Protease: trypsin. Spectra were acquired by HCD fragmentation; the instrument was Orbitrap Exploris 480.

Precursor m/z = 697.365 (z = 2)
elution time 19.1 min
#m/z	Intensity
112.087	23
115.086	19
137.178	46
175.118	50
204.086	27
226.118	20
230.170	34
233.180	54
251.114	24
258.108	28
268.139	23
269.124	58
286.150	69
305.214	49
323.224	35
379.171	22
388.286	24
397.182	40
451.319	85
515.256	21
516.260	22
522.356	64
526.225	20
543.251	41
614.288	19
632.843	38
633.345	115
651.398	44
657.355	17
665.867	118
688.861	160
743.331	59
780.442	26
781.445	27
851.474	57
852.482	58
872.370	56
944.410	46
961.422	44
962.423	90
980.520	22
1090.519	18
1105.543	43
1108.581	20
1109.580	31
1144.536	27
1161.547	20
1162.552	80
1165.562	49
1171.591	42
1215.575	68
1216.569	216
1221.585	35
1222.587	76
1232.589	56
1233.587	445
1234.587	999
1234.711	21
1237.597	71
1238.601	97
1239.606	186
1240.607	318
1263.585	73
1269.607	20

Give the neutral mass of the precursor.
Taking the proton mass 1.00728 off the m/z and then multiplying by 2 gives 1392.715 Da.

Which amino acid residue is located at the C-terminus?
The residue is lysine (K).

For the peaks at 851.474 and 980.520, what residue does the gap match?
Delta = 129.046; match: glutamate (E) (residue mass 129.043).

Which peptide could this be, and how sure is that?
#1 ERQEAEEAK[TMTpro], secure

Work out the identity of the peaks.
112.087 is imm R-NH3, 268.139 is b2-H2O, 269.124 is b2-NH3, 286.150 is b2, 305.214 is whole tag, 397.182 is b3-NH3, 451.319 is y1, 515.256 is a4, 522.356 is y2, 526.225 is b4-NH3, 543.251 is b4, 614.288 is b5, 632.843 is y8^2, 651.398 is y3, 743.331 is b6, 780.442 is y4, 851.474 is y5, 852.482 is y5 13C, 872.370 is b7, 980.520 is y6, 1108.581 is y7

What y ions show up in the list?
y1, y2, y3, y4, y5, y6, y7 and y8.

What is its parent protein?
Moesin (MSN, P26038), residues 392 to 400.

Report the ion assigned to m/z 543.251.
The signal at m/z 543.251 is annotated b4: the first 4 residues (ERQE), charge 1+.